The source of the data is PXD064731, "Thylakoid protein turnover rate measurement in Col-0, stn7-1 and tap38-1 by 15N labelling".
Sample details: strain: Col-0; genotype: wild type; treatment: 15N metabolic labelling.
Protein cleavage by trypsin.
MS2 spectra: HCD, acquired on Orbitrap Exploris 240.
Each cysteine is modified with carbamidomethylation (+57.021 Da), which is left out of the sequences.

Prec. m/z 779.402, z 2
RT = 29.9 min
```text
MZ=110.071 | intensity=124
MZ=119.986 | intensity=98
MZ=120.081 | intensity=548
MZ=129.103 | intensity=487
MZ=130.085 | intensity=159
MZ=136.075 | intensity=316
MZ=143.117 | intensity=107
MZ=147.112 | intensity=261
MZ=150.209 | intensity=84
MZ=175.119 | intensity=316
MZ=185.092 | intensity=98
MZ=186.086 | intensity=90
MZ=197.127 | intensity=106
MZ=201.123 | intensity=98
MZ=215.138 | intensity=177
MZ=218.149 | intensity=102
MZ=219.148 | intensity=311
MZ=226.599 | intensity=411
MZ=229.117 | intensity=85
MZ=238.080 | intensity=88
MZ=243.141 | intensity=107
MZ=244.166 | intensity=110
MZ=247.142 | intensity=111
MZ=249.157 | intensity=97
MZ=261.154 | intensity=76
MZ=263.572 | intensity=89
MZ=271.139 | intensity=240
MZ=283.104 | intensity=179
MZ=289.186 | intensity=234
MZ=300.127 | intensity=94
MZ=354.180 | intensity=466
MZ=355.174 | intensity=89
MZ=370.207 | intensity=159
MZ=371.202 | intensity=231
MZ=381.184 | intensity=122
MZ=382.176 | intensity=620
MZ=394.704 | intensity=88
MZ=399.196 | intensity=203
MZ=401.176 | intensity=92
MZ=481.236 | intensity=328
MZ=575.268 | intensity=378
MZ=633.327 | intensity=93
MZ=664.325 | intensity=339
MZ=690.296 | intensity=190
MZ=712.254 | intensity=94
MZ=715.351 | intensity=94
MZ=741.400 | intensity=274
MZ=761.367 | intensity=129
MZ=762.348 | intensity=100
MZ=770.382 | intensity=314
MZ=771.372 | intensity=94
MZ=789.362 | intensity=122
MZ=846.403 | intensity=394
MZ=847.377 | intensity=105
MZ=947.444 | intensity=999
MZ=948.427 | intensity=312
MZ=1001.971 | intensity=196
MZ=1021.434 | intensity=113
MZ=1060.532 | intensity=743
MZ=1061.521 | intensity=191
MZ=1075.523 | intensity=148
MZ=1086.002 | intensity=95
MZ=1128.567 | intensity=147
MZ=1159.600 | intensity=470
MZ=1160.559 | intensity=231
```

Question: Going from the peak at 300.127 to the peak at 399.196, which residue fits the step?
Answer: With a residue mass of 99.068, valine (V) matches the gap of 99.069.

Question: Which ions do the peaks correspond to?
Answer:
- 147.112: y(1)
- 218.149: y(2)
- 289.186: y(3)
- 575.268: y(7)
- 690.296: y(8)
- 789.362: y(9)
- 846.403: y(10)
- 947.444: y(11)
- 1060.532: y(12)
- 1159.600: y(13)
- 186.086: b(2)
- 300.127: b(4)
- 399.196: b(5)
- 129.103: y(1)-H2O
- 130.085: y(1)-NH3
- 201.123: y(2)-NH3
- 771.372: y(9)-H2O
- 283.104: b(4)-NH3
- 381.184: b(5)-H2O
- 382.176: b(5)-NH3
- 481.236: b(6)-NH3
- 371.202: a(5)
- 770.382: parent-H2O++
- 197.127: int(IT-H2O)
- 215.138: int(IT)
- 271.139: int(GGGV)

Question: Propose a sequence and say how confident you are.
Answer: {"QGGGVVITGVDGGGN[Deamidated]AAK": "95%"}

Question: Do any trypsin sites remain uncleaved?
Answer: No missed sites.

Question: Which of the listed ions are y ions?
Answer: y1, y2, y3, y7, y8, y9, y10, y11, y12 and y13.

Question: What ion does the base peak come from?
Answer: m/z 947.444 represents y(11), namely the last 11 residues (TGVDGGGNAAK), charge 1+.

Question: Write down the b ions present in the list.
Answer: b2, b4 and b5.